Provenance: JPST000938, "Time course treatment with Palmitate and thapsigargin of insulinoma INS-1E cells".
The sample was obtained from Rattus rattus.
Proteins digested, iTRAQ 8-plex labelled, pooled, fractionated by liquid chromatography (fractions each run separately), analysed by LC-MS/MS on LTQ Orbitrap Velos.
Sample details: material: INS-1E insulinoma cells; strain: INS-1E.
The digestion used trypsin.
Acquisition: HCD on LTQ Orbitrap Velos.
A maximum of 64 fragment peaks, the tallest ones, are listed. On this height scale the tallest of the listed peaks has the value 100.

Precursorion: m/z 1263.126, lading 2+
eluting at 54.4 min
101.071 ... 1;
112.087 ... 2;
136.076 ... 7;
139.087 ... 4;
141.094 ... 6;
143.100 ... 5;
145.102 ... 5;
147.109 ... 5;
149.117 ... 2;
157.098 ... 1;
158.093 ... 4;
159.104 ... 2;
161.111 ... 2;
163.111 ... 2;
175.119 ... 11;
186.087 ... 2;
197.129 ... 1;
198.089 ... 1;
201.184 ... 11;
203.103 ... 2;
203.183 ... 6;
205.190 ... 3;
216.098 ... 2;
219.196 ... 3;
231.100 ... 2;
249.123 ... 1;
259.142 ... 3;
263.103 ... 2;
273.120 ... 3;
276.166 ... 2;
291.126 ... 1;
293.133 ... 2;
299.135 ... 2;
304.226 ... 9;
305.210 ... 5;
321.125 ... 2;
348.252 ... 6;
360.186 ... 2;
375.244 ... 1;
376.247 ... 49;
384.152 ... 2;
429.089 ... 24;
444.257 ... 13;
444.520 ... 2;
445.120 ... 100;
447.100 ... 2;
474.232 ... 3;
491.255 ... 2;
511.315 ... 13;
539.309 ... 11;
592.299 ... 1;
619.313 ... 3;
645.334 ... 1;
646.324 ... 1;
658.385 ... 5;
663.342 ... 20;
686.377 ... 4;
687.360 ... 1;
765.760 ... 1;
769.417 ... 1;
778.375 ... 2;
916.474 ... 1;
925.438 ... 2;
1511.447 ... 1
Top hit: (+304.21)-AYFTEESGQIAVFDATNTTR
Assignment confidence: 0.99
Alternatives: none
Calculated monoisotopic mass: 2524.2389 Da
Intensity explained: 41%
Backbone bonds with an ion: 11 of 19
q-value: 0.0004
Protein match: 6-phosphofructo-2-kinase/fructose-2,6-bisphosphatase 2 (Pfkfb2, Q9JJH5)
Measured neutral mass: 2524.237 Da
Order not fixed by the main ion series: T4-E5, E6-V12, N17-T18
Interpreted peaks: 376.247: b1, 663.342: y6, 511.315: a2, 175.119: y1, 539.309: b2, 136.076: Imm-Y, 348.252: a1, 305.210: cleaved tag, 658.385: a3, 686.377: b3, 158.093: y1-NH3, 474.232: y4-NH3, 259.142: y2-NH3, 273.120: int. SGQ, 276.166: y2, 778.375: y7, 360.186: y3-NH3, 491.255: y4, 925.438: y8, 112.087: Imm-R-NH3, 916.474: b5, 645.334: y6-H2O, 592.299: y5, 769.417: b4-H2O, 646.324: y6-NH3, 101.071: Imm-Q